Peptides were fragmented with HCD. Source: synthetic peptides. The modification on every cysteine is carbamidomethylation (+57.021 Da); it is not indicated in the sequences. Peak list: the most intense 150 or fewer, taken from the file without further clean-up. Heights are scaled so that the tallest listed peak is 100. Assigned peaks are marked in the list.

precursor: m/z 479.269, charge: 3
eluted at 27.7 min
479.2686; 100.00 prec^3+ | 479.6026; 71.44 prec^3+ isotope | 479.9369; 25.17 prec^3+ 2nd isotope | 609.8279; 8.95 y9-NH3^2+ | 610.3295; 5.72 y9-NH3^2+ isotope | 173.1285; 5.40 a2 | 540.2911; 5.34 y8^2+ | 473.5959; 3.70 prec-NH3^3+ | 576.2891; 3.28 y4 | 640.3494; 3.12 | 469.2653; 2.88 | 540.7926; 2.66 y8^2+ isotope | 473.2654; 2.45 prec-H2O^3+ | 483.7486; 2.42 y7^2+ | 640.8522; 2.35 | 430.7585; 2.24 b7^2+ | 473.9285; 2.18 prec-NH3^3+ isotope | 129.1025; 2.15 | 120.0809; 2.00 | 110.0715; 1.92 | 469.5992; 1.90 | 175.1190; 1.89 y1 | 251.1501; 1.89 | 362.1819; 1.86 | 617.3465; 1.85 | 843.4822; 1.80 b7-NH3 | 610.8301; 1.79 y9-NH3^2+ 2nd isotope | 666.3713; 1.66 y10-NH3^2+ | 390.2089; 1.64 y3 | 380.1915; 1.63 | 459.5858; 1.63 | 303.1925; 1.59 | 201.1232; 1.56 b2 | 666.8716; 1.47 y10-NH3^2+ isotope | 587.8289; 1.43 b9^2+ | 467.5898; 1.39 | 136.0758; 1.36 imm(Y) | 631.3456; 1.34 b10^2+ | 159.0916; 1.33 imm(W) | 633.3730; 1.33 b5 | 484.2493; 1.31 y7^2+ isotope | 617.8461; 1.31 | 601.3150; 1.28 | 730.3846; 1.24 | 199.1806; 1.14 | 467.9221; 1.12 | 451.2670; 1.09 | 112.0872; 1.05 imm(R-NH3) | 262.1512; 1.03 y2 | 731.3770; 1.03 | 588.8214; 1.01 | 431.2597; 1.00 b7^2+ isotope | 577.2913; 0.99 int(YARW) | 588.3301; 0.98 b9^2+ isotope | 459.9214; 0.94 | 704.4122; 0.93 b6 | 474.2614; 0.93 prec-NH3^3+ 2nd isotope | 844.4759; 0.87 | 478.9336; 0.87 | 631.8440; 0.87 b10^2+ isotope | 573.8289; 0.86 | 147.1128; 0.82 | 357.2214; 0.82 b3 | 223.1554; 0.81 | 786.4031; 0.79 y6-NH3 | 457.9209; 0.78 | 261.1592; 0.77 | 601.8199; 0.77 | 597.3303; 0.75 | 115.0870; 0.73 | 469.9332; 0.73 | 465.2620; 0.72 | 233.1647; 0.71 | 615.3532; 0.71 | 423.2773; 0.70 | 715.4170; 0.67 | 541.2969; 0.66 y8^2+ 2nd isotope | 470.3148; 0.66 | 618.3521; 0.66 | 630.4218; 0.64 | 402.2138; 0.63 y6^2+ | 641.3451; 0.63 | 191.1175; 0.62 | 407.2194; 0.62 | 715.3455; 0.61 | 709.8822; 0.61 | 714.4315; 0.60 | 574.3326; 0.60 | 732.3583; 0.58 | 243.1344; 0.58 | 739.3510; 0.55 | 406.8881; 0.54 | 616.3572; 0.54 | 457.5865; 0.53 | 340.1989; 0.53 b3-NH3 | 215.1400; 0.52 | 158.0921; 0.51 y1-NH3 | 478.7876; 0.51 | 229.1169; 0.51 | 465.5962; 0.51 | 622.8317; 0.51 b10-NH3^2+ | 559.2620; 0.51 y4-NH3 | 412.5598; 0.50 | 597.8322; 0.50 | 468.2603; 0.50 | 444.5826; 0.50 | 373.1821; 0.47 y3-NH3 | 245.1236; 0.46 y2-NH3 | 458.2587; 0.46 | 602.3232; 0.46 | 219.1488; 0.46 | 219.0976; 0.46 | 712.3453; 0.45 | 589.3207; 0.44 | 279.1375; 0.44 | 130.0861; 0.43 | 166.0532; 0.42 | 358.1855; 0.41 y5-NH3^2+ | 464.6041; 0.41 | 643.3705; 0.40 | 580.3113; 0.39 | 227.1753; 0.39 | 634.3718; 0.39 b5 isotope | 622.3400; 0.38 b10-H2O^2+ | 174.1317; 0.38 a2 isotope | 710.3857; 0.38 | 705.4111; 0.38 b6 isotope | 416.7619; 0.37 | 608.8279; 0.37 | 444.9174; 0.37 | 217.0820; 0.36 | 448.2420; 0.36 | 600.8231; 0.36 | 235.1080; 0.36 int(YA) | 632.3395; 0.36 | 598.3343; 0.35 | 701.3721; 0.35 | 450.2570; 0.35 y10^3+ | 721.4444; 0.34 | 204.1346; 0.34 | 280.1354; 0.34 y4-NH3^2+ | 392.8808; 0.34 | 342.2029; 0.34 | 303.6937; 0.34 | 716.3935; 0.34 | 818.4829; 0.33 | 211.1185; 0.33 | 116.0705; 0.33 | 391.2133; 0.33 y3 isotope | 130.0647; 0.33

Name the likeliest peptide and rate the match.
SLRLYARWQSR (confidence 0.99)